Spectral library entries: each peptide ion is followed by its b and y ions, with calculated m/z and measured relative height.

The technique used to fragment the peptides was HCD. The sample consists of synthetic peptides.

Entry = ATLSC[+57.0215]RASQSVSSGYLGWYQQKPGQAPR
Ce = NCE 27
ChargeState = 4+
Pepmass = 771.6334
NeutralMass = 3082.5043
173.092|16 b2+ / 175.119|11 y1+
272.172|6 y2+ / 343.209|6 y3+
488.237|9 b9++ / 531.753|15 b10++
581.288|5 b11++ / 586.812|8 y10++
624.804|4 b12++ / 625.342|44 y6+
641.655|5 y17+++ / 679.852|16 y11++
689.340|7 b6+ / 708.363|63 y12++
753.437|7 y7+ / 764.905|34 y13++
846.436|14 y14++ / 874.947|38 y15++
881.495|7 y8+ / 904.442|11 y24+++
918.463|35 y16++ / 933.452|30 y25+++
961.979|100 y17++ / 971.147|17 y26+++
975.468|13 b9+ / 1009.554|7 y9+
1055.029|12 y19++ / 1062.500|14 b10+
1161.568|16 b11+ / 1162.575|7 y21++
1172.617|9 y10+

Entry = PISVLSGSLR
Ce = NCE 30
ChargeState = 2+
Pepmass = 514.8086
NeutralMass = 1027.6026
175.119|13 y1+ / 211.144|38 b2+
288.203|3 y2+ / 298.176|14 b3+
397.245|7 b4+ / 432.257|7 y4+
519.289|25 y5+ / 632.373|32 y6+
731.441|12 y7+ / 818.473|100 y8+
931.557|13 y9+

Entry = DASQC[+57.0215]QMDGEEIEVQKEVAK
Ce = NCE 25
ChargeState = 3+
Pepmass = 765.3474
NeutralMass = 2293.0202
147.113|3 y1+ / 187.071|27 b2+
218.150|4 y2+ / 274.103|12 b3+
317.218|2 y3+ / 401.245|1 y7++
402.162|8 b4+ / 446.261|2 y4+
465.766|2 y8++ / 522.308|3 y9++
562.193|8 b5+ / 574.356|1 y5+
586.830|2 y10++ / 651.351|1 y11++
679.862|12 y12++ / 690.251|4 b6+
702.414|3 y6+ / 737.375|27 y13++
801.483|4 y7+ / 802.895|37 y14++
821.292|2 b7+ / 866.925|38 y15++
930.525|4 y8+ / 936.319|1 b8+
946.940|100 y16++ / 1010.969|17 y17++
1038.946|1 b18++ / 1043.609|2 y9+
1054.485|22 y18++ / 1172.652|2 y10+
1251.425|1 b11+ / 1358.716|2 y12+
1364.509|1 b12+ / 1473.743|1 y13+
1604.784|1 y14+

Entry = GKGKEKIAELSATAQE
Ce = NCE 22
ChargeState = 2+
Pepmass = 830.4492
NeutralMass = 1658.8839
148.060|1 y1+ / 186.124|3 b2+
276.119|27 y2+ / 347.156|9 y3+
371.240|2 b4+ / 448.204|11 y4+
500.283|4 b5+ / 519.241|6 y5+
606.273|14 y6+ / 606.851|3 b12++
628.378|5 b6+ / 657.375|18 b13++
692.893|34 b14++ / 719.357|9 y7+
737.891|12 y14++ / 741.462|12 b7+
756.923|100 b15++ / 848.400|5 y8+
919.437|6 y9+ / 941.541|11 b9+
1032.521|4 y10+ / 1054.625|17 b10+
1141.658|6 b11+ / 1160.616|2 y11+
1212.695|9 b12+ / 1289.658|2 y12+
1313.742|8 b13+ / 1384.779|14 b14+

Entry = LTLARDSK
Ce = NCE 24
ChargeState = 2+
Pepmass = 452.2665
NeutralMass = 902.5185
147.113|20 y1+ / 215.139|28 b2+
234.145|79 y2+ / 345.201|16 y6++
349.172|2 y3+ / 379.214|1 b7++
395.725|28 y7++ / 505.273|3 y4+
555.361|1 b5+ / 576.310|21 y5+
670.388|100 b6+ / 689.394|76 y6+
757.420|5 b7+ / 790.442|29 y7+

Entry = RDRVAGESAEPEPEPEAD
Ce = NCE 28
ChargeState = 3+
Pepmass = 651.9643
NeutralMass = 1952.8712
134.045|3 y1+ / 205.082|7 y2+
272.135|1 b2+ / 334.124|1 y3+
392.707|1 b7++ / 431.177|28 y4+
436.223|1 b8++ / 471.741|1 b9++
536.263|12 b10++ / 584.789|2 b11++
649.310|46 b12++ / 657.273|4 y6+
697.837|3 b13++ / 762.358|100 b14++
784.406|1 b7+ / 810.884|1 b15++
875.406|24 b16++ / 883.368|1 y8+
910.924|2 b17++ / 1071.518|1 b10+

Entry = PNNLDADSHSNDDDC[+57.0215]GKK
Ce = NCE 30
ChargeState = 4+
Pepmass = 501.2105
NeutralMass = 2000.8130
147.113|32 y1+ / 212.103|44 b2+
246.634|42 y4++ / 275.208|16 y2+
304.147|27 y5++ / 326.146|58 b3+
332.229|24 y3+ / 361.661|25 y6++
392.496|10 y10+++ / 421.507|47 y11+++
439.230|23 b4+ / 459.849|14 y12+++
476.195|13 y8++ / 483.528|30 y13+++
492.260|36 y4+ / 519.711|33 y9++
554.257|32 b5+ / 588.241|27 y10++
607.287|17 y5+ / 619.243|10 b17+++
625.294|12 b6+ / 631.757|28 y11++
640.761|13 b12++ / 689.270|31 y12++
698.274|29 b13++ / 722.314|15 y6+
724.789|50 y13++ / 740.321|17 b7+
755.787|15 b14++ / 782.302|100 y14++
838.844|17 y15++ / 1038.416|11 y9+

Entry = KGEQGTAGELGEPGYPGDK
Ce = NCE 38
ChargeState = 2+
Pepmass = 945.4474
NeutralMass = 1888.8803
147.113|8 y1+ / 262.140|12 y2+
315.166|4 b3+ / 319.161|15 y3+
416.214|100 y4+ / 443.225|2 b4+
500.246|2 b5+ / 579.275|7 b12++
579.277|7 y5+ / 636.299|4 y6+
672.331|3 b7+ / 729.353|3 b8+
733.352|29 y7+ / 858.395|5 b9+
919.416|4 y9+ / 971.479|4 b10+
1028.501|3 b11+ / 1032.500|2 y10+
1157.543|11 b12+

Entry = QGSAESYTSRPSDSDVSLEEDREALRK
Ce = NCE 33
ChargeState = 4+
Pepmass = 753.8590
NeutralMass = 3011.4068
147.113|2 y1+ / 186.087|7 b2+
273.119|4 b3+ / 344.156|1 b4+
386.743|14 y6++ / 444.257|7 y7++
487.335|2 y4+ / 508.778|4 y8++
573.299|1 y9++ / 616.378|1 y5+
629.841|2 y10++ / 649.320|2 y17+++
673.357|7 y11++ / 701.354|4 y18+++
722.891|16 y12++ / 727.313|2 b14++
730.365|16 y19+++ / 764.047|37 y20+++
780.405|2 y13++ / 818.402|34 y21+++
823.921|11 y14++ / 847.412|100 y22+++
881.434|2 y15++ / 890.427|41 y23+++
914.106|18 y24+++ / 924.950|2 y16++
943.116|20 y25+++ / 956.108|1 b26+++
962.123|19 y26+++ / 973.477|13 y17++

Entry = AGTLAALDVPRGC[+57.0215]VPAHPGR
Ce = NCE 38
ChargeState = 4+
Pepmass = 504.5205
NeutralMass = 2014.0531
129.066|11 b2+ / 165.100|4 y3++
175.119|36 y1+ / 230.114|35 b3+
232.140|4 y2+ / 233.630|18 y4++
317.675|34 y6++ / 329.193|100 y3+
343.198|4 b4+ / 367.209|1 y7++
401.877|3 y11+++ / 414.235|2 b5+
434.900|14 y12+++ / 466.252|22 y4+
473.242|3 y13+++ / 475.735|1 y9++
485.272|1 b6+ / 510.937|16 y14+++
534.616|9 y15+++ / 537.289|15 y5+
553.785|3 y10++ / 558.295|5 y16+++
602.312|50 y11++ / 634.342|52 y6+
651.846|65 y12++ / 709.359|77 y13++
733.410|1 y7+ / 765.902|41 y14++
801.420|33 y15++ / 836.939|19 y16++
893.481|2 y17++ / 950.463|5 y9+
1203.616|1 y11+